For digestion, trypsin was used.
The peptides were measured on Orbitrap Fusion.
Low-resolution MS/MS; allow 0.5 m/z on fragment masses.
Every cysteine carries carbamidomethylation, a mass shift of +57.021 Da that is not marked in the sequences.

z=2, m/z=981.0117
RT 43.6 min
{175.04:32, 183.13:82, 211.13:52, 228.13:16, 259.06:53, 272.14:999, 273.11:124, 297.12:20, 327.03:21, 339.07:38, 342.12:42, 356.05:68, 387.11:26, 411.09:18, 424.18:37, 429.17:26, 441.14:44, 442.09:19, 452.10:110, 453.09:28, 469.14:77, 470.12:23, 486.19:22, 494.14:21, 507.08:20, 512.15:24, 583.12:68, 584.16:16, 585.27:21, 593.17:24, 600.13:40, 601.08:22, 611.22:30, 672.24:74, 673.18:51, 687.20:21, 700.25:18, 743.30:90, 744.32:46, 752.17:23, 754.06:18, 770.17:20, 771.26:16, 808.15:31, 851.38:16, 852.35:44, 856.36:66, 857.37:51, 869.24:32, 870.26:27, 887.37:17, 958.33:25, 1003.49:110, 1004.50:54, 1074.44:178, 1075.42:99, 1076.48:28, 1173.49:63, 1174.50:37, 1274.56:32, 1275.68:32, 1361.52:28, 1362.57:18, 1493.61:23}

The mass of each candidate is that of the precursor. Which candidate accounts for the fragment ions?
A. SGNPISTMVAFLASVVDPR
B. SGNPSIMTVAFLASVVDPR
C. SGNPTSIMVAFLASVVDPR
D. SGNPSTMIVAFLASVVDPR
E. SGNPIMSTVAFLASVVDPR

Which one? E, SGNPIMSTVAFLASVVDPR.

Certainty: confident, 99%
Fragment annotation: y1 (175.04); b3 (259.06); y2 (272.14); b4-NH3 (339.07); b4 (356.05); y3 (387.11); a5 (441.14); b5-NH3 (452.10); b5-NH3 isotope (453.09); y4 (486.19); b6-NH3 (583.12); b6-NH3 isotope (584.16); y5 (585.27); b6 (600.13); y6 (672.24); b7 (687.20); y7 (743.30); y7 isotope (744.32); b8-H2O (770.17); y8 (856.36); b9-H2O (869.24); b9 (887.37); b10 (958.33); y9 (1003.49); y9 isotope (1004.50); y10 (1074.44); y10 isotope (1075.42); y11 (1173.49); y11 isotope (1174.50); y12 (1274.56); y12 isotope (1275.68)